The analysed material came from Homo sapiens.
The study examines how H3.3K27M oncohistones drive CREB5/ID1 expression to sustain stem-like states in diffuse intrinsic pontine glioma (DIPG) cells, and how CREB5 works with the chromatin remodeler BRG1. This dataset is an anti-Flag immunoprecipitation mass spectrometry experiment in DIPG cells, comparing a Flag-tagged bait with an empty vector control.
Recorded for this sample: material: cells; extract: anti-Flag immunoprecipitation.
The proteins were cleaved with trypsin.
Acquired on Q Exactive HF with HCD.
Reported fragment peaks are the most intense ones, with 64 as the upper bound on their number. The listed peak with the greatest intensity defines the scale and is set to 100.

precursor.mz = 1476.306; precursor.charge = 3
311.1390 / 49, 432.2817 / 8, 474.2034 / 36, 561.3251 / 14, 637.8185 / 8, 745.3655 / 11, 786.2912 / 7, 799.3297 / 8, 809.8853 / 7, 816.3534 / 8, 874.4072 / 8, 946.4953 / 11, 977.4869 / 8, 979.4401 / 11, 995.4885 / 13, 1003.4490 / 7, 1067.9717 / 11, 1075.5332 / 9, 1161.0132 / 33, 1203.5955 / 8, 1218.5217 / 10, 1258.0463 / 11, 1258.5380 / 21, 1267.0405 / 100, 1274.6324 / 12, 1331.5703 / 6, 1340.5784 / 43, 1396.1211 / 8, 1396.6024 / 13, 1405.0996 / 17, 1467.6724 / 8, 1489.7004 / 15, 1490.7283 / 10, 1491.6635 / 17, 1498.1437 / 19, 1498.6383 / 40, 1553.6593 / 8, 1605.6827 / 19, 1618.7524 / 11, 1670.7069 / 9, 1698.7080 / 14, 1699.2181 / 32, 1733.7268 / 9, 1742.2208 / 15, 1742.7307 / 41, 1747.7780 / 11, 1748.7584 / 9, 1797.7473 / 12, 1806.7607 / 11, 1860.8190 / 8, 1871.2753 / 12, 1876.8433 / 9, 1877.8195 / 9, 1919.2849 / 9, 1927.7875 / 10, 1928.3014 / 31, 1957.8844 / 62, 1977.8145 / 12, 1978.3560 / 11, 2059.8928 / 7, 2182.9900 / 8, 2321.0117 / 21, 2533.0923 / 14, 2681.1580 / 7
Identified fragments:
311.1390	b2
432.2817	y4
474.2034	b3
561.3251	y5
637.8185	y11²⁺
745.3655	y13²⁺
799.3297	b6-NH3
809.8853	y14²⁺
816.3534	b6
874.4072	y15²⁺
946.4953	y8
1003.4490	y17²⁺
1067.9717	y18²⁺
1075.5332	y9
1161.0132	y20²⁺
1203.5955	y10
1218.5217	y21²⁺
1258.0463	y22-H2O²⁺
1258.5380	y22-NH3²⁺
1267.0405	y22²⁺
1274.6324	y11
1331.5703	y23-H2O²⁺
1340.5784	y23²⁺
1396.6024	y24-NH3²⁺
1405.0996	y24²⁺
1498.1437	y25²⁺
1498.6383	y25²⁺+i
1553.6593	y26-NH3²⁺
1605.6827	y27²⁺
1618.7524	y14
1698.7080	y29²⁺
1699.2181	y29²⁺+i
1733.7268	y30-NH3²⁺
1742.2208	y30²⁺
1742.7307	y30²⁺+i
1797.7473	y31-NH3²⁺
1876.8433	y16
1919.2849	y33-NH3²⁺
1927.7875	y33²⁺
1928.3014	y33²⁺+i
2321.0117	y20
2533.0923	y22
Proposed peptides:
1. YFYVNEQSGESQWEFPDGEEEEEESQAQENRDETLAK, 99%
Explained intensity: 74%
Backbone bonds with an ion: 25 of 36
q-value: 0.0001
Source protein: Formin-binding protein 4 (FNBP4, Q8N3X1)